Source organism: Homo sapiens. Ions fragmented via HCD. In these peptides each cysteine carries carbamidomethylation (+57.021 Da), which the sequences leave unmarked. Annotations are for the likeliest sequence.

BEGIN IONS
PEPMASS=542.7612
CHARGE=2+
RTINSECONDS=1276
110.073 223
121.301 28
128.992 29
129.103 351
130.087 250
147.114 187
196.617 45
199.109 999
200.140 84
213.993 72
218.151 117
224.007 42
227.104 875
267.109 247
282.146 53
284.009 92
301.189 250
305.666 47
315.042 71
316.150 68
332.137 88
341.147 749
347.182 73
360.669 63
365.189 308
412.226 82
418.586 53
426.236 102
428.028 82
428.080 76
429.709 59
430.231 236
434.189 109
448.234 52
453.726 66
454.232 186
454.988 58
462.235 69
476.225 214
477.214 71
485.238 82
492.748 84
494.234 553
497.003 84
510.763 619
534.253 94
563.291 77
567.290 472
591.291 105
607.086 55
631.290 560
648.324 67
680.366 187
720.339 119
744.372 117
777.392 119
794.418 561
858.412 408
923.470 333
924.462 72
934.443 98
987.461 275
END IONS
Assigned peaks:
147.114 → y1
218.151 → y2
365.189 → y3
494.234 → y4
631.290 → y5
316.150 → y5^2
744.372 → y6
858.412 → y7
429.709 → y7^2
987.461 → y8
227.104 → b2
341.147 → b3
454.232 → b4
591.291 → b5
720.339 → b6
360.669 → b6^2
434.189 → b7^2
129.103 → y1-H2O
130.087 → y1-NH3
200.140 → y2-H2O
301.189 → y3-CH4SO
430.231 → y4-CH4SO
476.225 → y4-H2O
567.290 → y5-CH4SO
794.418 → y7-CH4SO
199.109 → a2
426.236 → a4
510.763 → precursor-CH4SO^2
534.253 → precursor-NH3^2
267.109 → internal-HE
110.073 → imm(H)
Ranked matches:
* PENLHEM[+15.9949]AK [99%]
PTMs: oxidation on M7
Chemical formula: C45H73N13O16S
Theoretical neutral mass: 1083.5019 Da
Matched intensity: 79%
Cleavages seen: 8 of 8
Organism: Homo sapiens